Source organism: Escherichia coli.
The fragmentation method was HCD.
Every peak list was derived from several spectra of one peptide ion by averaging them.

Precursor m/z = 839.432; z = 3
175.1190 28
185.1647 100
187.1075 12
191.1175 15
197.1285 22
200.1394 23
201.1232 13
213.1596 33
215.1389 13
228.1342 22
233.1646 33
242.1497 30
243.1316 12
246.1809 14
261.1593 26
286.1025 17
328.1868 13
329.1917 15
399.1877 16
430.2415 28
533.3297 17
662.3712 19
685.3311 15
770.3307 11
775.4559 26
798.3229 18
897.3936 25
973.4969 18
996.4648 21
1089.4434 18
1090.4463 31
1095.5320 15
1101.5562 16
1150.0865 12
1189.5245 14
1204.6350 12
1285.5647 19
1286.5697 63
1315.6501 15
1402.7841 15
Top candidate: KVKPQVYAGLFPVSSDDYEAFR - 60%; else anything else - 40%
Peak annotations: 175.1190 y1, 685.3311 y5, 1089.4434 y9, 1285.5647 y11, 897.3936 y7-H2O